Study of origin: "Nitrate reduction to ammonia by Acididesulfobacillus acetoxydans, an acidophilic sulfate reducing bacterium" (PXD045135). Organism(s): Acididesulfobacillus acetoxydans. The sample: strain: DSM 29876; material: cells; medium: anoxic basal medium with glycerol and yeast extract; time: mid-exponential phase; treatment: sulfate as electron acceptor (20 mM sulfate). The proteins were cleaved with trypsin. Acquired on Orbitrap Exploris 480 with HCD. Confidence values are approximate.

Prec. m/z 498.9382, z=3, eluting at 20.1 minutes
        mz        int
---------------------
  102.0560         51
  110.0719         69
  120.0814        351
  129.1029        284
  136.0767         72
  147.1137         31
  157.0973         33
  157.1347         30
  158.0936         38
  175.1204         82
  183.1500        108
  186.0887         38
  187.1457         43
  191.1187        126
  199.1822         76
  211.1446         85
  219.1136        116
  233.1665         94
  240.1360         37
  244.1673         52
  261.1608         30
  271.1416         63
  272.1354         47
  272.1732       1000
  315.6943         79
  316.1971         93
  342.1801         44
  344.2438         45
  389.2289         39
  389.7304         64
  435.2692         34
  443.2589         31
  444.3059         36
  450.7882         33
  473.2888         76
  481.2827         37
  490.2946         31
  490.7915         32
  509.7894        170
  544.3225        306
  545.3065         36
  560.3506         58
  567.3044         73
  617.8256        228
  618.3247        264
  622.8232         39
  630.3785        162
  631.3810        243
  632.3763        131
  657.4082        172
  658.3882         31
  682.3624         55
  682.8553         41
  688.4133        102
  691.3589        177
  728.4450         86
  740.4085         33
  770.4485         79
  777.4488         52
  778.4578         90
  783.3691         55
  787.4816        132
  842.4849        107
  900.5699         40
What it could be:
1) IFTDSTTVADRLR 99%
Modified residues: none; Theoretical neutral mass: 1493.7838 Da; Share of listed intensity explained: 29%; Protein match: Glycosyl transferase, family 1 (DEACI_0195, A0A8S0W677); Organism: Acididesulfobacillus acetoxydans; Residues whose order the peaks leave open: S5-V8, A9-D10, R11-L12
Peaks accounted for:
120.0814,F immonium
158.0936,y1-NH3
175.1204,y1
233.1665,a2
261.1608,b2
315.6943,y5^2
444.3059,y3
509.7894,y9^2
567.3044,y10^2
617.8256,y11^2
618.3247,y11^2 iso1
630.3785,y5
682.3624,y12-H2O^2
682.8553,y12-NH3^2
691.3589,y12^2